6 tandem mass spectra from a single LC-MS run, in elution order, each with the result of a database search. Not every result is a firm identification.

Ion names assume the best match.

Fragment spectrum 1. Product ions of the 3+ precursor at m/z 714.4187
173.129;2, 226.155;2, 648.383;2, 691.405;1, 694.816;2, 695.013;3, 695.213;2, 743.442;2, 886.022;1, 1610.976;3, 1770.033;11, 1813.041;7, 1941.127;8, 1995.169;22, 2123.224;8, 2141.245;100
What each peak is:
- 173.129: a2
- 1610.976: y13
- 1770.033: b15
- 1813.041: y15
- 1941.127: y16
- 1995.169: b17
- 2141.245: p
First choice: SLKSDKKRKLEAKQEPKQ (90%)
PTMs: none; Calculated mass: 2140.2328 Da; Matched intensity: 87%; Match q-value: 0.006; From protein: RNA cytidine acetyltransferase (NAT10, Q9H0A0)

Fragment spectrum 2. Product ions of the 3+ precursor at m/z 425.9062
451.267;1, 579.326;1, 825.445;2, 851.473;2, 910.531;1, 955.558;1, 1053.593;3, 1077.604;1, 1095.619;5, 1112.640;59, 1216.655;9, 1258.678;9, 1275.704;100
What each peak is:
- 451.267: y3
- 579.326: y4
- 825.445: b6
- 1077.604: b8-NH3
- 1275.704: p
First choice: RRQQQQLRY (90%)
PTMs: none; Calculated mass: 1274.6956 Da; Matched intensity: 54%; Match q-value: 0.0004; From protein: SAFB-like transcription modulator (SLTM, Q9NWH9)

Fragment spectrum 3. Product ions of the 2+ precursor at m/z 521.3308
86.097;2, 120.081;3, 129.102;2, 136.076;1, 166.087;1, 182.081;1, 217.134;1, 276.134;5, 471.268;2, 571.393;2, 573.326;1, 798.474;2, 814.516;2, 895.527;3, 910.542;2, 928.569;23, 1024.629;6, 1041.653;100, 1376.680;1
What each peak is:
- 86.097: immonium L/I
- 471.268: b4
- 571.393: y5
- 814.516: y7
- 910.542: b8
- 1041.653: p
First choice: ARKDIVARL (90%)
PTMs: none; Calculated mass: 1040.6455 Da; Matched intensity: 68%; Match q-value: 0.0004; From protein: Vigilin (HDLBP, Q00341)

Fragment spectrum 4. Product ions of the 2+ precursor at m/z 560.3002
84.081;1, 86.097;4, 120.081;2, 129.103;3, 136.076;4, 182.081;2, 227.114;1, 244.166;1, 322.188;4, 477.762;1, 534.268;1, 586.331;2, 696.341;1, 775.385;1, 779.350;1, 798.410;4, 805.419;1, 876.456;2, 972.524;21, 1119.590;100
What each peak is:
- 86.097: immonium L/I
- 120.081: immonium F
- 227.114: b2-NH3
- 322.188: y2
- 477.762: b9^2
- 534.268: y4
- 586.331: b6
- 798.410: b8
- 805.419: y7
- 876.456: y8
- 1119.590: p
First choice: SRATGIPDRF (90%)
PTMs: none; Calculated mass: 1118.5833 Da; Matched intensity: 77%; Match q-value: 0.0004

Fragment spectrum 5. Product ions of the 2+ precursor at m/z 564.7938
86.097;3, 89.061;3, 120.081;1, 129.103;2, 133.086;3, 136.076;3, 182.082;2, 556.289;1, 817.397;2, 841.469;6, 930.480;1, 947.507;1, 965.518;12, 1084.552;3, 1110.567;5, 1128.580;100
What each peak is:
- 86.097: immonium L/I
- 120.081: immonium F
- 136.076: immonium Y
- 182.082: y1
- 556.289: p-NH3^2
- 817.397: b7-NH3
- 841.469: y6
- 930.480: b8-NH3
- 947.507: b8
- 1128.580: p
First choice: ATDRFRSLY (90%)
PTMs: none; Calculated mass: 1127.5724 Da; Matched intensity: 82%; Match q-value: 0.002; From protein: Dystonin (DST, Q03001)

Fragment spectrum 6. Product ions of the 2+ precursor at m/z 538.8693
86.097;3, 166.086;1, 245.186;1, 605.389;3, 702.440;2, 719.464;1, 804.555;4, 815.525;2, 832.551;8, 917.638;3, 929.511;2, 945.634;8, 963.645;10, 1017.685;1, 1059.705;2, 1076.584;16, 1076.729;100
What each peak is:
- 86.097: immonium L/I
- 245.186: y2
- 605.389: b5-NH3
- 702.440: b6-NH3
- 719.464: b6
- 804.555: a7
- 815.525: b7-NH3
- 832.551: b7
- 917.638: a8
- 945.634: b8
- 1076.729: p
First choice: RRVPLPLLL (80%); RLKAIHLLL (5%)

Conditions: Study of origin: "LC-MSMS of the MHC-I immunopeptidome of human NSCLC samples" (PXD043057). Source species: Homo sapiens. Conditions of this sample: material: lung tumor tissue; clinical group: non-small cell lung carcinoma; extract: MHC class I immunoprecipitation (W6/32), eluted peptides. Keep in mind that nobody digested this sample with a protease before measuring it. The experiment used orbitrap as its mass spectrometer.